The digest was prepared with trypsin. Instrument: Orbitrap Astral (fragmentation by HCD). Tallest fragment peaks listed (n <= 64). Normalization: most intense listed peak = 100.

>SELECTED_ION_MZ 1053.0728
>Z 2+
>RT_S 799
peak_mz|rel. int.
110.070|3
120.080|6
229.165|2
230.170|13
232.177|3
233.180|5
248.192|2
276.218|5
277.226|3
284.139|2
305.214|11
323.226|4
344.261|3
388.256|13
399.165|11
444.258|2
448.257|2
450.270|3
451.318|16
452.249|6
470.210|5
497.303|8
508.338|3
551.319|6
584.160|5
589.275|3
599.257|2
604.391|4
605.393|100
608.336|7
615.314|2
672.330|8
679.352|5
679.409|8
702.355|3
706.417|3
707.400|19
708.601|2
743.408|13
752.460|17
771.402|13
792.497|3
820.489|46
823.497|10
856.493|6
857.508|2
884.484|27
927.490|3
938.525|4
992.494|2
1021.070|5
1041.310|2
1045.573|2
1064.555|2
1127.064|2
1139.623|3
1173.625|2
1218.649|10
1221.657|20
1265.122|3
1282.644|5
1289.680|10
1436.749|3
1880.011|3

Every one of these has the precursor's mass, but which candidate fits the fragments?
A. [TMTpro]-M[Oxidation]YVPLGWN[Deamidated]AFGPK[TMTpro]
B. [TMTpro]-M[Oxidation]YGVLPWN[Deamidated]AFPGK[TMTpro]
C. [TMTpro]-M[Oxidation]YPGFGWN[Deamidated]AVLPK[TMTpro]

B, peptide [TMTpro]-M[Oxidation]YGVLPWN[Deamidated]AFPGK[TMTpro]. Matches (b and y ions) = 8 for A, 13 for B and 3 for C.

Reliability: very high
Assigned peaks:
F immonium 120.080
PW internal 284.139
whole tag 305.214
PWN[Deamidated] internal 399.165
y1 451.318
b1 452.249
y2 508.338
y3 605.393
b3-CH4SO 608.336
b2 615.314
b3 672.330
b4-CH4SO 707.400
a4 743.408
y4 752.460
b4 771.402
b5-CH4SO 820.489
y5 823.497
a5 856.493
b5 884.484
y6 938.525
precursor-CH4SO++ 1021.070
b8-CH4SO 1218.649
y8 1221.657
b8 1282.644
b9-CH4SO 1289.680
b10-CH4SO 1436.749